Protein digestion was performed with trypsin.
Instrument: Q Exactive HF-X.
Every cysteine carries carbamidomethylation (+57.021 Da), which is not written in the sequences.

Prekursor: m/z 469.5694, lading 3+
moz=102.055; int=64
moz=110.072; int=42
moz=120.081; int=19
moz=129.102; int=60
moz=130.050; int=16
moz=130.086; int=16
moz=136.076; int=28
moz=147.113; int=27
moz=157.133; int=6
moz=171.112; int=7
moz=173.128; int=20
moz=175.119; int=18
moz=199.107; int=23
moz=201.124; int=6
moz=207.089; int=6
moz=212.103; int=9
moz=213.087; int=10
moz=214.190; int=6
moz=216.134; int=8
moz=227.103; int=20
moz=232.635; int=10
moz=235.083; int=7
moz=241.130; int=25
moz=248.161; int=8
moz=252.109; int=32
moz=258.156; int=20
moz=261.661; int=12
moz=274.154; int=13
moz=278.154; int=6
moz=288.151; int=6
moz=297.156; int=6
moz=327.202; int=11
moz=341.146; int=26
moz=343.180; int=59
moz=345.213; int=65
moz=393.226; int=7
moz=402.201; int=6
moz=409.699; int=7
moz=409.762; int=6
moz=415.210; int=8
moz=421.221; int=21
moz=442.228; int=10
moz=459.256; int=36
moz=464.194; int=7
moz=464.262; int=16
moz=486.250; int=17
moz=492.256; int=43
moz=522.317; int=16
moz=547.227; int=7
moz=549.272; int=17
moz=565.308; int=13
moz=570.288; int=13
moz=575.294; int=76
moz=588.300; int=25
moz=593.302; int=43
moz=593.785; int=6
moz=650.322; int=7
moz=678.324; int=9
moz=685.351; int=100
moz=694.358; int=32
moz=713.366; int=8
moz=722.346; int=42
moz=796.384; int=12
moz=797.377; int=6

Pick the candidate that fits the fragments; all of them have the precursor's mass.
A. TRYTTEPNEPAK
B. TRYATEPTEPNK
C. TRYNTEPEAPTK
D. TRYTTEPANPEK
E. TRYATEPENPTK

The answer is E, TRYATEPENPTK.

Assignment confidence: firm, 99%
Peak annotations:
imm(E)	102.055
y1-H2O	129.102
y1-NH3	130.086
imm(Y)	136.076
y1	147.113
int PT-CO	171.112
int PT	199.107
int NP	212.103
int EP	227.103
b2-NH3	241.130
y2	248.161
b2	258.156
b5-H2O^2+	288.151
b5^2+	297.156
y3-H2O	327.202
int PEN	341.146
y6^2+	343.180
y3	345.213
a3	393.226
b3	421.221
y4-NH3	442.228
y4	459.256
a4	464.262
b4	492.256
a5	565.308
y5-H2O	570.288
b5-H2O	575.294
y5	588.300
b5	593.302
y6	685.351
b6	722.346
y7-H2O	796.384